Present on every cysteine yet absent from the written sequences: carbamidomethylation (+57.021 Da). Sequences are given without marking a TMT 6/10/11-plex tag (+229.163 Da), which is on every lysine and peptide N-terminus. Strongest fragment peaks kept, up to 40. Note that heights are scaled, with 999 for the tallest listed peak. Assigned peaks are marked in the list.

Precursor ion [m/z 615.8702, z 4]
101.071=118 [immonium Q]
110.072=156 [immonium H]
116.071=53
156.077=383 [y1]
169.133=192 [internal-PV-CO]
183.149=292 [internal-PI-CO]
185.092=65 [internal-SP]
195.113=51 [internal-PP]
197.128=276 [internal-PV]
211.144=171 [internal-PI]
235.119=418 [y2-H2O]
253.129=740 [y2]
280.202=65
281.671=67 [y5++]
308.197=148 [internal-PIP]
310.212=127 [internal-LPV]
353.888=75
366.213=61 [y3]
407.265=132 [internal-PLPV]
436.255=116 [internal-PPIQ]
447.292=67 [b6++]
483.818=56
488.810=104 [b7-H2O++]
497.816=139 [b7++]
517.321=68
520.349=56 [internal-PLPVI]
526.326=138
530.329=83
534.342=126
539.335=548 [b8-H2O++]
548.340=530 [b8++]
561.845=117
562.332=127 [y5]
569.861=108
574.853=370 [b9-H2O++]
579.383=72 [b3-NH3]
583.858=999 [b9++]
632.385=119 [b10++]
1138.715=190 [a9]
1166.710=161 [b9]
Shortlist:
1. RPIPISTTAPPIQSPLPVIPH, strong, 90%
Modifications: only the fixed ones | Elemental formula: C112[13C]4H191N28[15N]O29 | Calculated mass: 2459.4467 Da | Precursor mass error: +2.0 ppm | Cleavages seen: 9 of 20 | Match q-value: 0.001 | From protein: LIM domain-binding protein 3 (Ldb3, Q9JKS4) | Position in protein: 85-105 | Organism: Mus musculus | Cleavage: one end was not made by the enzyme

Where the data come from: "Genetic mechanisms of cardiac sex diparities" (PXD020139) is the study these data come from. Biological source: Mus musculus. The peptides result from digestion with trypsin. Acquisition: HCD on Q Exactive HF.